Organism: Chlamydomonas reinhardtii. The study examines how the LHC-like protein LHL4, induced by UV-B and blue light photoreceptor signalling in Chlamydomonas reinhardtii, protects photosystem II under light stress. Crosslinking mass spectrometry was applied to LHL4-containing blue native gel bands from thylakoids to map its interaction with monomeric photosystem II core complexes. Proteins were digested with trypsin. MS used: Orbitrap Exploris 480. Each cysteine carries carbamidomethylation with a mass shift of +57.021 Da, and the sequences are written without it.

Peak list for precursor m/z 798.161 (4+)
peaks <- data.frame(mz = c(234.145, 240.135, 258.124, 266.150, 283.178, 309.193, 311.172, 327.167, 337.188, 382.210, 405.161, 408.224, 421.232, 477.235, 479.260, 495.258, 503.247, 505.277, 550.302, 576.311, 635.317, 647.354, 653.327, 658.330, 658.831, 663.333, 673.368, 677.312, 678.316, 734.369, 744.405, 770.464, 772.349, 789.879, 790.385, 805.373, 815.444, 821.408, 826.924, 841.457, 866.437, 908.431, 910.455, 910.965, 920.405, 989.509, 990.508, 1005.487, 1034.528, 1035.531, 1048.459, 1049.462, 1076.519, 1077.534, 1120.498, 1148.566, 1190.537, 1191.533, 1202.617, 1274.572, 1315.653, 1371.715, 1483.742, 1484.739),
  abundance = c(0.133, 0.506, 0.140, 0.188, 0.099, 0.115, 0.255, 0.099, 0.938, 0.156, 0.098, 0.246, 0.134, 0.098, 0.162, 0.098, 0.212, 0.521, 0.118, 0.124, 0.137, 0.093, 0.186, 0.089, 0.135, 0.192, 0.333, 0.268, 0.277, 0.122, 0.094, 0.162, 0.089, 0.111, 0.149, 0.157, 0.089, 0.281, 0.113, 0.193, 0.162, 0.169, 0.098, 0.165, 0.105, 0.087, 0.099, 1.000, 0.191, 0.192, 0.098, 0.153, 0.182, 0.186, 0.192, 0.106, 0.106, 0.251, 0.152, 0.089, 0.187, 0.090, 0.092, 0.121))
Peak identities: y_2 +SK = 234.145; y_4 +QD = 477.235; y_6 +SV = 663.333; y_7 +A = 734.369; y_8 +S = 821.408; y_9 +S = 908.431; y_10 +P = 1005.487; y_10^2 = 503.247; y_11 +A = 1076.519; y_14 +PAA = 1315.653; y_14^2 = 658.330; y_16 +PA = 1483.742; b_4 = 311.172; b_5 +A = 382.210; b_6 +P = 479.260; b_7 +A = 550.302; b_11 = 866.437; b_13 +PA = 1034.528; b_15 +PA = 1202.617; a_4 = 283.178; int(AAP) = 240.135; int(PAP) = 266.150; int(PAAS) = 327.167; int(APAP) = 337.188; int(PAPAA) = 408.224; int(PAPAAS) = 495.258; int(PAPAPA) = 505.277; y_14^2 M+1 = 658.831; b_13 M+1 = 1035.531; y_16 M+1 = 1484.739
Shortlist:
  AAAPAPAASSAPAPAPAPAPAPAPAAAPSSASVQDSK (very high)
Intensity explained: 59%
Cleavages seen: 17 of 36
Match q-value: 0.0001
Protein match: Rhodanese domain-containing protein (CHLRE_05g247450v5, A0A2K3DS48)
Taxon: Chlamydomonas reinhardtii
Residues whose order the peaks leave open: A1-P4, A8-A11, P12-A13, P14-A15, P16-A21, P22-A23, P24-A26, S32-V33, Q34-D35, S36-K37